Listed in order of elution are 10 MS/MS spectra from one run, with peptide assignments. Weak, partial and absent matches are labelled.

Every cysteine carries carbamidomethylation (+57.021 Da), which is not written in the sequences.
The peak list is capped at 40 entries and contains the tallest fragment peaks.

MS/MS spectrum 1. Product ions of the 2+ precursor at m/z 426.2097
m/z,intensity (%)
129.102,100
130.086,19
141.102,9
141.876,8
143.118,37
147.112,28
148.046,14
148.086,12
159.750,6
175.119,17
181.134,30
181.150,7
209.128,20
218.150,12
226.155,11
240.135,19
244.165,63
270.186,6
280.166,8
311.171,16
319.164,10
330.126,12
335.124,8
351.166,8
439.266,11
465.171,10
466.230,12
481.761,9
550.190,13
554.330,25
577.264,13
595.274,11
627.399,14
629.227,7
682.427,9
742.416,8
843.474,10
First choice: KAM[Oxidation]TCPK, tentative, 45%; else another sequence or form, tentative, 55%
Labelled peaks: 129.102 y1-H2O, 130.086 y1-NH3, 147.112 y1, 226.155 y2-H2O, 244.165 y2

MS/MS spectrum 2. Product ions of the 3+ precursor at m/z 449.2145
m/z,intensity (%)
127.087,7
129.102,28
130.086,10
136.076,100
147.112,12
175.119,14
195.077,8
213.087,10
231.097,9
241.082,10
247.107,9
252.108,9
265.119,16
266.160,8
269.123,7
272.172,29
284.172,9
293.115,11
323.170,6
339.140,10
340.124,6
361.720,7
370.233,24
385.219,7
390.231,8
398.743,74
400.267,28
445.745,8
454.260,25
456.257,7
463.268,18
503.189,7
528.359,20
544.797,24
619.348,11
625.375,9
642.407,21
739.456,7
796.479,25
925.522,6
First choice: not identified

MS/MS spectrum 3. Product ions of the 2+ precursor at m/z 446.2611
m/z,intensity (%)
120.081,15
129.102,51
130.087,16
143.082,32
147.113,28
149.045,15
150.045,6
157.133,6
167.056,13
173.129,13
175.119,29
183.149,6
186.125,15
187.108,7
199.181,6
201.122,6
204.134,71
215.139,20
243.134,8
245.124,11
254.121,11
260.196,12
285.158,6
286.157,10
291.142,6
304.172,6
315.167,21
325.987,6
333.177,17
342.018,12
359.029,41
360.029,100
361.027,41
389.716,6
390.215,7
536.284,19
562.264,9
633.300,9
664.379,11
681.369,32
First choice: unassigned

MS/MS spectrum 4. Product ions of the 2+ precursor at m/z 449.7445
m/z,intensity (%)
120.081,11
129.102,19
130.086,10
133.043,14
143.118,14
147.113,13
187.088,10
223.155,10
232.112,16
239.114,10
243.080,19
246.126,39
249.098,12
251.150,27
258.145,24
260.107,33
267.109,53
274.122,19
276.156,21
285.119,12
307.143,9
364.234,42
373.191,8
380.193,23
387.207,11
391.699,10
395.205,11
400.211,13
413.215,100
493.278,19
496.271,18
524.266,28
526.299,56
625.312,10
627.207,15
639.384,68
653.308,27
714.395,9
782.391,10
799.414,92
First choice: LCVLHEK, fair, 80%; else another sequence or form, speculative, 20%
Labelled peaks: 129.102 y1-H2O, 130.086 y1-NH3, 133.043 Imm-C(cam), 147.113 y1, 246.126 a2, 258.145 y2-H2O, 274.122 b2, 276.156 y2, 373.191 b3, 380.193 internal-LHE, 395.205 y3-H2O, 413.215 y3, 526.299 y4

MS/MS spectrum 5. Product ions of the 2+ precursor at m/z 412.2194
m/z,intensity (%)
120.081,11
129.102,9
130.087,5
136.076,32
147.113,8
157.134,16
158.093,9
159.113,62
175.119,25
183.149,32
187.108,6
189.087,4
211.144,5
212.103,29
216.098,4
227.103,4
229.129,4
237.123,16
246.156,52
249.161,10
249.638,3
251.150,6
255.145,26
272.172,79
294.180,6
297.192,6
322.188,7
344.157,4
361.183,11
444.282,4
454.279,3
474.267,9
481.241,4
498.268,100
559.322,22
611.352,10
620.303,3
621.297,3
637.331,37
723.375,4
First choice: SVYIDAR, good, 90%
Backbone bonds with an ion: 5 of 6; Residues whose order the peaks leave open: S1-V2
Labelled peaks: 136.076 Imm-Y, 158.093 y1-NH3, 159.113 a2, 175.119 y1, 187.108 b2, 229.129 y2-NH3, 246.156 y2, 344.157 y3-NH3, 361.183 y3, 474.267 y4, 620.303 y5-NH3, 637.331 y5

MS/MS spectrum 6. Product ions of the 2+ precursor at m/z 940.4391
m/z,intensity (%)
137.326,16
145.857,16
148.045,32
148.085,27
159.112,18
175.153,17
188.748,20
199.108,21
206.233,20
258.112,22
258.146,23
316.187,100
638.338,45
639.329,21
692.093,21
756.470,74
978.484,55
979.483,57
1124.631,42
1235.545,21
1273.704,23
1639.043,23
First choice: SVASGGWQEPENPHTQR, tentative, 60%; else another sequence or form, tentative, 40%
Labelled peaks: 159.112 a2, 258.146 b3, 638.338 y5, 978.484 y8, 979.483 y8 isotope

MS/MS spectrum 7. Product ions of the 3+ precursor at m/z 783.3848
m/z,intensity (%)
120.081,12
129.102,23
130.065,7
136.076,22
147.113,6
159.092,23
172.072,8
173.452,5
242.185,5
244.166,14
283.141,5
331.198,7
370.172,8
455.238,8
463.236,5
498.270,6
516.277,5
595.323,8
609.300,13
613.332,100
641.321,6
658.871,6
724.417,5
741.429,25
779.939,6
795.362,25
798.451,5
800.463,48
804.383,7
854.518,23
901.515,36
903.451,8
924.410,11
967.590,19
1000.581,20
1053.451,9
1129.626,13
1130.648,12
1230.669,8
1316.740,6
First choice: not identified
Several fragments fit a peptide of similar m/z: MGFTEVTPVTGASLR/2 at m/z 783.40, with 800.463 y8, 901.515 y9, 1000.581 y10, 1129.626 y11, 1230.669 y12

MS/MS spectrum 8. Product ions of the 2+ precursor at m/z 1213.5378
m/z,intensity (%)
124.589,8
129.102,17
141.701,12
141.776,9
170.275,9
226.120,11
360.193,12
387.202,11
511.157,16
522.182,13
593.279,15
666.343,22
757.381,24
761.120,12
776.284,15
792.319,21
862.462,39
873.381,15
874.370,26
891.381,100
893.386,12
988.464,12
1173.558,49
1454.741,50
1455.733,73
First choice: no peptide assigned

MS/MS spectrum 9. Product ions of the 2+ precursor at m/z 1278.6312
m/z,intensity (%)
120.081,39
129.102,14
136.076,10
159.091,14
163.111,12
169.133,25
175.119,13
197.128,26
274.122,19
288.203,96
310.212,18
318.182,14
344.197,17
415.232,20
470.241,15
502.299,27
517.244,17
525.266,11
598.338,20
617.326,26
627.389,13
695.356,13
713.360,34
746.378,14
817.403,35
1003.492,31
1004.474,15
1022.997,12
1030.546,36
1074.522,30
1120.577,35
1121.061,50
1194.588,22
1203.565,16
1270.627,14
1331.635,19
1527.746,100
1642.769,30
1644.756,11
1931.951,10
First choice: none found

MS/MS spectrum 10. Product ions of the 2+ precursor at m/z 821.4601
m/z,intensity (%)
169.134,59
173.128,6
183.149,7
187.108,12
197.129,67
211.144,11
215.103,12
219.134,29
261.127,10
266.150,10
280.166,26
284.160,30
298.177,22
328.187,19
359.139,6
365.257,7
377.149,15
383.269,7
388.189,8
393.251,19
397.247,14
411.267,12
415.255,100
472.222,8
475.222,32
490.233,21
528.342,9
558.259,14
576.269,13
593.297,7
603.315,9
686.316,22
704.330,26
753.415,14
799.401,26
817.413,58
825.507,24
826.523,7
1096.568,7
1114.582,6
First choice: no confident match

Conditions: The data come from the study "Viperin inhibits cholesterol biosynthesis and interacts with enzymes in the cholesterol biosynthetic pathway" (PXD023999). Species: Homo sapiens. Sample details: strain: HEK293T; material: cells; genotype: 3x-FLAG-viperin overexpression; treatment: anti-FLAG pull-down; extract: anti-FLAG immunoprecipitation. Cleavage enzyme: trypsin. The fragmentation method was HCD, and the measurements were made on Orbitrap Fusion.